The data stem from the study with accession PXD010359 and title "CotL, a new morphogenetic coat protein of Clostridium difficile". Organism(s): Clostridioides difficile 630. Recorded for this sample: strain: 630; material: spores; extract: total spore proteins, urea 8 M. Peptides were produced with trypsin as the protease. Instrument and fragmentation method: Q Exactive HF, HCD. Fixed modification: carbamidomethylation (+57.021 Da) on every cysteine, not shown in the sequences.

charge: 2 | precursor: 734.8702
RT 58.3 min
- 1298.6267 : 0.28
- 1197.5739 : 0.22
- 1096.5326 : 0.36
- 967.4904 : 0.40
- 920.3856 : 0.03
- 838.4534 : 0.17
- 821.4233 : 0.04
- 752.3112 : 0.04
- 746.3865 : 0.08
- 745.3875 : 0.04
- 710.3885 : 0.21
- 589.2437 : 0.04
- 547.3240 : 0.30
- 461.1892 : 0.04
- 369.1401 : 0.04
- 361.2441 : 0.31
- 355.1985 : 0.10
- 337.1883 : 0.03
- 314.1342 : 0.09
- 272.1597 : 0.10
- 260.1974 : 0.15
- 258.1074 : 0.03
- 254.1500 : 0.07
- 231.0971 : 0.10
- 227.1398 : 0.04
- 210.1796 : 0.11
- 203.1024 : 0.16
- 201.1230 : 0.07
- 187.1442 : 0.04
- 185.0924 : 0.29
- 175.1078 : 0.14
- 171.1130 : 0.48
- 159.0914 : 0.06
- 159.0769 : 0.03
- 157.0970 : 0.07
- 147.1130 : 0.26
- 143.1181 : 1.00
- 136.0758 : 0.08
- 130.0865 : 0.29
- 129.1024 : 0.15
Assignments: y1 +K at 147.1130, y2 +I at 260.1974, y3 +T at 361.2441, y4 +W at 547.3240, y5 +Y at 710.3885, y6 +Q at 838.4534, y7 +E at 967.4904, y8 +E at 1096.5326, y9 +T at 1197.5739, y10 +T at 1298.6267, b2 +AV at 171.1130, b3 +T at 272.1597, y1-H2O at 129.1024, y1-NH3 at 130.0865, y6-NH3 at 821.4233, b3-H2O at 254.1500, b4-H2O at 355.1985, a2 at 143.1181, internal TT-CO at 175.1078, internal TT-H2O at 185.0924, internal VT at 201.1230, internal TT at 203.1024, internal TE at 231.0971, internal EQ at 258.1074, internal TTEE at 461.1892, immonium Y at 136.0758, immonium W at 159.0914
Proposed peptide: AVTTEEQYWTIK
Match confidence: 0.99
Monoisotopic mass: 1467.7246 Da
Bonds covered: 10 of 11
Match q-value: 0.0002
Source protein: ABC-type transport system, iron-family extracellular solute-binding protein (CD630_29990, Q184J0)
Residues: 122-133
Organism: Clostridioides difficile
Order not shown by the fragments: A1-V2